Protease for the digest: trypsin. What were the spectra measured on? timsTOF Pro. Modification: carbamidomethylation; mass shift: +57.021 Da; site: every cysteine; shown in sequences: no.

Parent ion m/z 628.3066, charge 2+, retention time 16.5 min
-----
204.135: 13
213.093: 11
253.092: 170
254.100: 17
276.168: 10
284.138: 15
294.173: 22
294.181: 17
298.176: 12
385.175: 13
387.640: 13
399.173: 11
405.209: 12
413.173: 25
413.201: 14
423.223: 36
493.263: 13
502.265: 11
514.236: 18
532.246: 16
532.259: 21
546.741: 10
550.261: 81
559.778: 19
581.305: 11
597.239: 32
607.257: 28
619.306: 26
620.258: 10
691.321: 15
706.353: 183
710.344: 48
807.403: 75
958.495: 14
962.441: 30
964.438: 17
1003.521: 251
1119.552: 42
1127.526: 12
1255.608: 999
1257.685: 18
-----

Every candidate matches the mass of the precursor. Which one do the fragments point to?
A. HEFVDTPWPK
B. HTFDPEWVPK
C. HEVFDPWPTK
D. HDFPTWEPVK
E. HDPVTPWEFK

E

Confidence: 0.99
Annotated peaks: 294.181 [y2+], 423.223 [y3+], 706.353 [y5+], 807.403 [y6+], 1003.521 [y8+], 502.265 [y8++], 559.778 [y9++], 253.092 [b2+], 550.261 [b5+], 962.441 [b8+], 276.168 [y2-H2O+], 405.209 [y3-H2O+], 493.263 [y8-H2O++], 532.246 [b5-H2O+], 619.306 [parent-H2O++], 1255.608 [parent+], 298.176 [int(PVT)], 413.201 [int(DPVT)], 581.305 [int(PVTPW)], 710.344 [int(PVTPWE)]